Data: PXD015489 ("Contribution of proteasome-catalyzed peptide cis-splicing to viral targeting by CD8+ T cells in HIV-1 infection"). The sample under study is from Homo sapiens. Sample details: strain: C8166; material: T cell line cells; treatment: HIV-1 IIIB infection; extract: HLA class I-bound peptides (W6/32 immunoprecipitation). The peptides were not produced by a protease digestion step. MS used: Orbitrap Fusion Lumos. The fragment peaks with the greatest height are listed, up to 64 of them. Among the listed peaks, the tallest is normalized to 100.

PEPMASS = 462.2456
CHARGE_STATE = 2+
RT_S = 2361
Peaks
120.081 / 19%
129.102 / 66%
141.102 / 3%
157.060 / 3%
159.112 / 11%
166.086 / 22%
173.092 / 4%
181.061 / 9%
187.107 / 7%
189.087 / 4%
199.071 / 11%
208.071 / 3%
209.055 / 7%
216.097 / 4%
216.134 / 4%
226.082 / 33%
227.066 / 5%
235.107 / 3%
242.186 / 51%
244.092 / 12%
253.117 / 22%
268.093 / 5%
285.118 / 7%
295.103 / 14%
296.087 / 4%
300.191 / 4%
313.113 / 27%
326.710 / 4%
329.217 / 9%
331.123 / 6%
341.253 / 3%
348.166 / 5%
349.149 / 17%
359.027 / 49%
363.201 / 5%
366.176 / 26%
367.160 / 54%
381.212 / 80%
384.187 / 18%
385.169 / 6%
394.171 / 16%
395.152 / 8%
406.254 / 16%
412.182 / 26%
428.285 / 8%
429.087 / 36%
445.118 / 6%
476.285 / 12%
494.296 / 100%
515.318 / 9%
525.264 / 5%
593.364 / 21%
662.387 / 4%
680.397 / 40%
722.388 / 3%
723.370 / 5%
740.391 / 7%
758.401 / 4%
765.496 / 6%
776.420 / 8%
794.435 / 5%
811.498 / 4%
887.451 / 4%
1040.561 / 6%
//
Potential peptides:
- ENSVIKSF (prob. 99%)
PTMs: none
Monoisotopic mass: 922.4760 Da
Intensity explained: 56%
Backbone bonds with an ion: 7 of 7
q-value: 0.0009
Protein: Nucleolar protein 11 (NOL11, Q9H8H0)
Location: 200-207
Protein's organism: Homo sapiens
Order not fixed by the main ion series: none
Annotated peaks: 494.296: y_4 | 381.212: y_3 | 242.186: int(IK) | 680.397: y_6 | 226.082: b_2-H2O | 313.113: b_3-H2O | 412.182: b_4-H2O | 166.086: y_1 | 253.117: y_2 | 593.364: y_5 | 120.081: F immonium | 476.285: y_4-H2O | 244.092: b_2 | 159.112: int(SV-CO) | 329.217: int(IKS) | 428.285: int(SVIK) | 740.391: b_7-H2O | 187.107: int(SV) | 331.123: b_3 | 227.066: b_2-NH3 | 363.201: y_3-H2O | 794.435: y_7 | 525.264: b_5-H2O | 216.097: a_2 | 216.134: int(KS) | 300.191: int(SVI) | 758.401: b_7 | 662.387: y_6-H2O | 235.107: y_2-H2O | 341.253: int(VIK)